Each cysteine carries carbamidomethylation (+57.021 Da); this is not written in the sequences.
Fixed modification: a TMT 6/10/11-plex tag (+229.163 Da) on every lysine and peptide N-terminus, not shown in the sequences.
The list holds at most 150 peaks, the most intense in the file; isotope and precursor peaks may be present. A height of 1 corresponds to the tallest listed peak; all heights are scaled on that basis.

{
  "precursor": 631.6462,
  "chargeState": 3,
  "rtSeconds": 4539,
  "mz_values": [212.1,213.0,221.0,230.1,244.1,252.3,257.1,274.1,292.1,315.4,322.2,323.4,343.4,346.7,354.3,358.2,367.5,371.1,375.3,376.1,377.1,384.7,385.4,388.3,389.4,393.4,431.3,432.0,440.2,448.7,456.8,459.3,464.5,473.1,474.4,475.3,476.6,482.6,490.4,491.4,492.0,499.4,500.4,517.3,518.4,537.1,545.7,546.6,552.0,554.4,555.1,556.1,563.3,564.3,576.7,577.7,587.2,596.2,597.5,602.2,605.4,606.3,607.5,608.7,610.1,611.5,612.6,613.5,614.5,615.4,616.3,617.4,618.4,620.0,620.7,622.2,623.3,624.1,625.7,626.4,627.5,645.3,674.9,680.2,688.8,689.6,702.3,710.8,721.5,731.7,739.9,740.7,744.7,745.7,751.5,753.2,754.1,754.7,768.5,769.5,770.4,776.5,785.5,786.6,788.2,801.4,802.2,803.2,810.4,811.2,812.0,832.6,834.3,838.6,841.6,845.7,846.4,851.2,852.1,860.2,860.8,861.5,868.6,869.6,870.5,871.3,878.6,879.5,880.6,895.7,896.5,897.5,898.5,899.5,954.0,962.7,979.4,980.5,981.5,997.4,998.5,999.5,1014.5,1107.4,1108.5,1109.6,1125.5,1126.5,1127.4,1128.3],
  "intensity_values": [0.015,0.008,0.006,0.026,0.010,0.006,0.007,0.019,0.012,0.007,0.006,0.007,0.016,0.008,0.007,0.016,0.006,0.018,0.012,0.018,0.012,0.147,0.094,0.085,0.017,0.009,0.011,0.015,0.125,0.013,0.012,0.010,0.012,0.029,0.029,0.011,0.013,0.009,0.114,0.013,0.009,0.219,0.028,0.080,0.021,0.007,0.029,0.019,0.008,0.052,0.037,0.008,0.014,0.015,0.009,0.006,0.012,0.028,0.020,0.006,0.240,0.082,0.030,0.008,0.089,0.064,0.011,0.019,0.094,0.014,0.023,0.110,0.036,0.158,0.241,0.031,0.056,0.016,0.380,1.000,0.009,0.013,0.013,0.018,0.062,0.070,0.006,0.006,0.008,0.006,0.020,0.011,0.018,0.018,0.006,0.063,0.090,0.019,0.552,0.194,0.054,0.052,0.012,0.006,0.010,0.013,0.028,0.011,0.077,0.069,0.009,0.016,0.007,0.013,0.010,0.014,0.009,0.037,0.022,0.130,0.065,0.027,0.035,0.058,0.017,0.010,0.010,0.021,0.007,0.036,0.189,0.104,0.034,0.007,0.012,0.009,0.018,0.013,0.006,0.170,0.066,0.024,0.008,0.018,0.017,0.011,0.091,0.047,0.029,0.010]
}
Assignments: 388.3 y3, 517.3 y4, 384.7 y6++, 474.4 b2, 605.4 b3, 688.8 b9++, 810.4 b11++, 860.2 b12++, 490.4 b6-H2O++ or y8-H2O++, 499.4 y8++ or b6++, 768.5 y6 or b4, 896.5 y7 or b5, 997.4 y8 or b6, 1125.5 y9 or b7, 625.7 prec-H2O+++, 389.4 y3 isotope, 475.3 b2 isotope, 518.4 y4 isotope, 606.3 b3 isotope
Proposed sequence: LMMYQTQHNENVR 99%
PTMs: only the fixed ones; Error: -3.6 ppm; Matched intensity: 37%; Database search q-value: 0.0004; Source protein: Dynein axonemal heavy chain 8 (DNAH8, A0A671YVZ2); Protein's organism: Sparus aurata; Residues whose order the peaks leave open: L1-M2, Y4-Q7, H8-N9

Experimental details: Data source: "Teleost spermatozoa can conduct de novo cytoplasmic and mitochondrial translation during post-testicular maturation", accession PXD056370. The sample originates from Sparus aurata. Protease used: trypsin. Fragmentation | CID. The fragment scans are low resolution (about ±0.5 m/z).